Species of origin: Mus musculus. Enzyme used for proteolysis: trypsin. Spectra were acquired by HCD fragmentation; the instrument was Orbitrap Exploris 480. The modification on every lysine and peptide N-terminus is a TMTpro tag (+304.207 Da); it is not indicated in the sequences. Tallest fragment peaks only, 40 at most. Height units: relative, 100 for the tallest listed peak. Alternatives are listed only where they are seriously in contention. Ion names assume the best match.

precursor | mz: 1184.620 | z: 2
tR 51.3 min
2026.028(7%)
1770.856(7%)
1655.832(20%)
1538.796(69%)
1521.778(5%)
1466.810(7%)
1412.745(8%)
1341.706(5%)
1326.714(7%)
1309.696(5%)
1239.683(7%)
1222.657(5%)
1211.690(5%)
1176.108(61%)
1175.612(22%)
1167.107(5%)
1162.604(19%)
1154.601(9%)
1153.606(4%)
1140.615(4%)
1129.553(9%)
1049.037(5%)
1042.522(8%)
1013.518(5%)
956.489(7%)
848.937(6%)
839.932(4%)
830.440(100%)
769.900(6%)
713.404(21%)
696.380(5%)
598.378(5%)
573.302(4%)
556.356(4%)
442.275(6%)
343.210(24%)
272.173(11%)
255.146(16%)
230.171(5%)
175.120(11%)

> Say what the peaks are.
175.12,y1+
272.17,y2+
343.21,y3+
573.30,y5+
830.44,y8+
1042.52,y10+
1129.55,y11+
1341.71,y13+
1412.75,y14+
1655.83,y17+
1770.86,y18+
442.28,b1+
598.38,b2+
713.40,b3+
956.49,b6+
1140.62,b8+
1239.68,b9+
1326.71,b10+
1538.80,b12+
769.90,b12++
848.94,b14++
2026.03,b17+
1013.52,b17++
1049.04,b18++
255.15,y2-NH3+
696.38,b3-NH3+
1222.66,b9-NH3+
1309.70,b10-NH3+
1521.78,b12-NH3+
839.93,b14-H2O++
1211.69,a9+
1175.61,parent-H2O++
1176.11,parent-NH3++

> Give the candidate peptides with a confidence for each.
  HRDGGEALVSPDGTVTEAPR (99%)